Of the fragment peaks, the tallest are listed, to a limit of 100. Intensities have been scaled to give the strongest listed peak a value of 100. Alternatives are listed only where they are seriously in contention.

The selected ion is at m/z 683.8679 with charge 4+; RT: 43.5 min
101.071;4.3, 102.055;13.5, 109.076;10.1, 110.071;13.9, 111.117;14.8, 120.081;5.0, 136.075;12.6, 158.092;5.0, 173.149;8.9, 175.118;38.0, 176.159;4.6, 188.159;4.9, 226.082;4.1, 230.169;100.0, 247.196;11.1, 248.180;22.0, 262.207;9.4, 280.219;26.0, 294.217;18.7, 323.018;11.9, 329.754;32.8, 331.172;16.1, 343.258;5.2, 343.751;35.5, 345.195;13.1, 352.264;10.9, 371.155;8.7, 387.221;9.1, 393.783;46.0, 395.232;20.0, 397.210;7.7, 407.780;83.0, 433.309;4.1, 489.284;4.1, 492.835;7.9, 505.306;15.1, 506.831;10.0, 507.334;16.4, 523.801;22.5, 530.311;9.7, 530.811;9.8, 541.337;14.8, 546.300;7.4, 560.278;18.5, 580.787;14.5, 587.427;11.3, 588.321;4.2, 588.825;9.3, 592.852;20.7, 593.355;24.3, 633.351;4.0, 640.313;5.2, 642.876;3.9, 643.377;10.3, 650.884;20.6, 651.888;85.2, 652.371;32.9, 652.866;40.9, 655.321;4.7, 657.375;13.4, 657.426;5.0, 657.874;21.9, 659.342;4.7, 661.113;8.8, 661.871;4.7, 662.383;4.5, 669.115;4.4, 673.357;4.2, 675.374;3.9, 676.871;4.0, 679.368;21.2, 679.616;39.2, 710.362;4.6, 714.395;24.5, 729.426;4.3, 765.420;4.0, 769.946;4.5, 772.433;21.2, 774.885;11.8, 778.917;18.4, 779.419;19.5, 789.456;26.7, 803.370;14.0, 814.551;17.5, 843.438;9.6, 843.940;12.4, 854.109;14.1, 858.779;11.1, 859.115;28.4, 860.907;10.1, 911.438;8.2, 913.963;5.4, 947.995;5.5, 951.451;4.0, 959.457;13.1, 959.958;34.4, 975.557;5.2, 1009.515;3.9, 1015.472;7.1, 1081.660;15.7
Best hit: (tmt)-K(tmt)VQPTGDENEEASVPC(cam)K(tmt)R selected as M+1 75% / (tmt)-K(tmt)VQPTGDEN(deam)EEASVPC(cam)K(tmt)R 5% / another sequence or form 20%
Deamidation and a 13C precursor both add about 1 Da.
Protein match: Ribosomal oxygenase 2 (Riox2, Q8CD15); Residues: 4-21; Observed mass: 2731.442 Da (M+1 peak)
Peak labels for the first candidate:
y1+: 175.118
y4+: 789.456
y4++: 395.232
y6+: 975.557
y7++: 523.801
y8++: 588.321
y15++: 959.457
b1+: 587.427
b1++: 294.217
b2++: 343.751
b3+: 814.551
b3++: 407.780
b5++: 506.831
b7++: 592.852
b8++: 657.375
b9++: 714.395
b10++: 778.917
b11++: 843.438
y1-NH3+: 158.092
y3-NH3+: 675.374
y4-NH3+: 772.433
b13-NH3++: 913.963
parent-NH3++++: 679.368
int(PTGD): 371.155
Imm-Q: 101.071
Imm-E: 102.055
intact tag: 230.169
b5++ M+1: 507.334
y8++ M+1: 588.825
b7++ M+1: 593.355
b8++ M+1: 657.874
parent-NH3++++ M+1: 679.616
b10++ M+1: 779.419
b11++ M+1: 843.940
y15++ M+1: 959.958

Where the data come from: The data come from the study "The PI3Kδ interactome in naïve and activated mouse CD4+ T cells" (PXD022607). Organism: Mus musculus. Sample conditions: material: CD4+ T cell blasts; extract: streptavidin affinity purification; mixed: p110δ-AviTag vs control pull-down, unstimulated vs TCR-stimulated. Protease used: trypsin. The spectra come from Q Exactive Plus, and fragmentation was by HCD.